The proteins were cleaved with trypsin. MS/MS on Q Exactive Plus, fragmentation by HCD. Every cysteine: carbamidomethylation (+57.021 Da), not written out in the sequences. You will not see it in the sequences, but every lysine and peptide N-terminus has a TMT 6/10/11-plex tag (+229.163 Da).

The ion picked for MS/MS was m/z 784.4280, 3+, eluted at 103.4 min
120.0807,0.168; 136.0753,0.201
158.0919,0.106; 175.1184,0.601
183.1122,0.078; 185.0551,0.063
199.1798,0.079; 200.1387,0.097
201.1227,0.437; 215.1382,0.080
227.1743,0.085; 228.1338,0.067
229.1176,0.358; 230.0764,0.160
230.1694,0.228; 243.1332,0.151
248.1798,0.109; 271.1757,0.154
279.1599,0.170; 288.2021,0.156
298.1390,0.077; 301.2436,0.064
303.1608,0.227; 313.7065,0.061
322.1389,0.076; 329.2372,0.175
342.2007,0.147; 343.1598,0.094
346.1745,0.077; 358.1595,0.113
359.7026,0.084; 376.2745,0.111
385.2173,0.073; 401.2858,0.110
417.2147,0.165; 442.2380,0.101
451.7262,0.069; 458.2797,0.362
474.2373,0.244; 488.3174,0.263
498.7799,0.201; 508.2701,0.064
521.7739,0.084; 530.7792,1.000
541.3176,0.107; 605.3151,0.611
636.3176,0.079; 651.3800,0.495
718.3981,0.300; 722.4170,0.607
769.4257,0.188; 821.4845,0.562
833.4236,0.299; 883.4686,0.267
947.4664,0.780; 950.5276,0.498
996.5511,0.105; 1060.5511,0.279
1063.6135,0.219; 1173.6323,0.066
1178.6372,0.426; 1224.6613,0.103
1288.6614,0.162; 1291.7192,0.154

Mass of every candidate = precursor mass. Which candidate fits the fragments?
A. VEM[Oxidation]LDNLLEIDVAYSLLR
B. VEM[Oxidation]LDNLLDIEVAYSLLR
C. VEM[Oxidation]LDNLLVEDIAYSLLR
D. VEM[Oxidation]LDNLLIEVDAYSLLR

B
The b and y ions that match come to 17 for A, 20 for B, 17 for C and 16 for D.

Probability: 99%
Fragment ions:
| m/z | ion |
|---|---|
| 947.4664 | b6+ |
| 605.3151 | b3+ |
| 722.4170 | y6+ |
| 175.1184 | y1+ |
| 821.4845 | y7+ |
| 950.5276 | y8+ |
| 651.3800 | y5+ |
| 201.1227 | int SL |
| 1178.6372 | y10+ |
| 458.2797 | b2+ |
| 229.1176 | int LD |
| 718.3981 | b4+ |
| 833.4236 | b5+ |
| 1060.5511 | b7+ |
| 883.4686 | b6-CH4SO+ |
| 488.3174 | y4+ |
| 230.1694 | cleaved tag |
| 1063.6135 | y9+ |
| 136.0753 | immonium Y |
| 769.4257 | b5-CH4SO+ |
| 329.2372 | b1+ |
| 1288.6614 | b9+ |
| 230.0764 | int DN |
| 288.2021 | y2+ |
| 271.1757 | y2-NH3+ |
| 1291.7192 | y11+ |
| 243.1332 | int IE |
| 342.2007 | int LLD |
| 358.1595 | int DIE |
| 401.2858 | y3+ |
| 541.3176 | b3-CH4SO+ |
| 158.0919 | y1-NH3+ |
| 996.5511 | b7-CH4SO+ |
| 1224.6613 | b9-CH4SO+ |
| 200.1387 | int NL-CO |
| 343.1598 | int LDN |
| 227.1743 | int LL |
| 215.1382 | int IE-CO |
| 199.1798 | int LL-CO |
| 183.1122 | int SL-H2O |
| 322.1389 | int AYS |
| 228.1338 | int NL |
| 1173.6323 | b8+ |
| 301.2436 | a1+ |